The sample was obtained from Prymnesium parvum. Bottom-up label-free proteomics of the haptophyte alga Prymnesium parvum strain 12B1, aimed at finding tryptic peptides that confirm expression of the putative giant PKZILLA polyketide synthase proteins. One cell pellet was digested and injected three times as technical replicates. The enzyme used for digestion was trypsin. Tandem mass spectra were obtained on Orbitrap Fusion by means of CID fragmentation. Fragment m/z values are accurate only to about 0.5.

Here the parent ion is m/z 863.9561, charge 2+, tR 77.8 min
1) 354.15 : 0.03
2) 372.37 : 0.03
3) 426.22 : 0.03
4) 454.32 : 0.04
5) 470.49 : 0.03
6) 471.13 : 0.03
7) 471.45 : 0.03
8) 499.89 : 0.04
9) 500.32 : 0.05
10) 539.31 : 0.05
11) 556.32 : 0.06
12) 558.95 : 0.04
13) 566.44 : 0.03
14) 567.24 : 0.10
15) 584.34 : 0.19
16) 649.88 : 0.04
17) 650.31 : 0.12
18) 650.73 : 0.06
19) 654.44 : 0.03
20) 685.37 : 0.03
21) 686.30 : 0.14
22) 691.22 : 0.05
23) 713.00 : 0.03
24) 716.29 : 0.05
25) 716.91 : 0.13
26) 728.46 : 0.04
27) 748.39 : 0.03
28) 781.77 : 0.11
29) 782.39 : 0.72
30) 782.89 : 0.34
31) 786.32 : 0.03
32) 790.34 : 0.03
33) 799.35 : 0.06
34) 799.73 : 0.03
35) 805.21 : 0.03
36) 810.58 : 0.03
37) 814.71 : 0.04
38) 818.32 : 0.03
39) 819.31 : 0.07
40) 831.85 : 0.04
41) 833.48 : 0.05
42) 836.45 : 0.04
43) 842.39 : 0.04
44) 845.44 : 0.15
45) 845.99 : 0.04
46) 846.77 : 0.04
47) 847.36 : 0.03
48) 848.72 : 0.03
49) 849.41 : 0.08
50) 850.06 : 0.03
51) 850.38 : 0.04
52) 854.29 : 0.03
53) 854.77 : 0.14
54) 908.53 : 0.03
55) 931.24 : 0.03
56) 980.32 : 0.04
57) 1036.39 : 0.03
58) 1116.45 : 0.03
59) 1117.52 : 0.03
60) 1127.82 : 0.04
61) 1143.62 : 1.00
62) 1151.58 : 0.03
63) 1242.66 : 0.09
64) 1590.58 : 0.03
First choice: ISGNIVPNSC[+57.0215]PSVAALK
Probability correct: 90%
Modified residues: carbamidomethylation on C10 | Calculated mass: 1725.9084 Da | Precursor error: -6.2 ppm | Explained intensity: 36% | Backbone bonds with an ion: 5 of 16 | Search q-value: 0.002 | Organism: Prymnesium parvum | Neutral mass: 1725.898 Da | Order not fixed by the main ion series: I1-N4, P7-S9, P11-K17
Fragment assignments: 354.15 -> b(4)-H2O | 372.37 -> b(4) | 556.32 -> a(6) | 566.44 -> b(6)-H2O | 567.24 -> b(6)-NH3 | 584.34 -> b(6) | 685.37 -> y(7) | 845.44 -> y(8) | 854.77 -> prec-H2O²⁺ | 1143.62 -> y(11) | 1242.66 -> y(12)